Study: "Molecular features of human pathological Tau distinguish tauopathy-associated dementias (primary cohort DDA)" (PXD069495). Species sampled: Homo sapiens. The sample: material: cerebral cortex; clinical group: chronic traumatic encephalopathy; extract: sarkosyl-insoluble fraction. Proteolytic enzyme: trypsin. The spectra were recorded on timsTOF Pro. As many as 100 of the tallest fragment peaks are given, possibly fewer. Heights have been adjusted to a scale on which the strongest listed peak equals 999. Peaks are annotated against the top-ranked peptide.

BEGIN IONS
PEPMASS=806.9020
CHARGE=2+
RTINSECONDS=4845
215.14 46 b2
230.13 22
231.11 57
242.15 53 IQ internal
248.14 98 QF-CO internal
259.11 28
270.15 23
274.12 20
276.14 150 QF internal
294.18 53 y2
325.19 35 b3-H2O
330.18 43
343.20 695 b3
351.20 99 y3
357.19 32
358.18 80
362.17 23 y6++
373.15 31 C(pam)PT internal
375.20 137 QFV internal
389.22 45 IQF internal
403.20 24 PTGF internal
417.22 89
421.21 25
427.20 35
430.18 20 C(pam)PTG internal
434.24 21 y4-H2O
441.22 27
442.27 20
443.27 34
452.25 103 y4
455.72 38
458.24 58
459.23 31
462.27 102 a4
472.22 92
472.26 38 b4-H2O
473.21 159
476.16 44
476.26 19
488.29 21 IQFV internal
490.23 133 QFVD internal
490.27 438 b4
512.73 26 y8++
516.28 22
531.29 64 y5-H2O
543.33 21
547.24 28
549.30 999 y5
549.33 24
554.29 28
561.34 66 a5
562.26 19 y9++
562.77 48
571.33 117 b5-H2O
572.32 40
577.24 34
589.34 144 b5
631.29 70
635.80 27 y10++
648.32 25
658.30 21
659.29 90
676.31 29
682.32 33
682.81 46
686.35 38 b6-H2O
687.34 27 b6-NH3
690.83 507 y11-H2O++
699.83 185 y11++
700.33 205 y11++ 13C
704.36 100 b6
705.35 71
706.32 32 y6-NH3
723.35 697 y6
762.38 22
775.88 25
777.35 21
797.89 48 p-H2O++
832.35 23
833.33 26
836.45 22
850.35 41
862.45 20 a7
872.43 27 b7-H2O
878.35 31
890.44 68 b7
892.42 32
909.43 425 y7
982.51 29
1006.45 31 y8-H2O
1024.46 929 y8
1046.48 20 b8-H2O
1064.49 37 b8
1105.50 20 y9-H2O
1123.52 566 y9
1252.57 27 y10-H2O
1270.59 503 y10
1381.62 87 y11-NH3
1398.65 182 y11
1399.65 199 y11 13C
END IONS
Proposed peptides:
1. TIQFVDWC(pam)PTGFK (0.99)
Elemental formula: C76H109N17O20S | Monoisotopic mass: 1611.7756 Da | Mass error: +8.6 ppm | Explained intensity: 82% | Bonds covered: 10 of 12 | Neutral mass: 1611.789 Da | Residues whose order the peaks leave open: T1-I2, F12-K13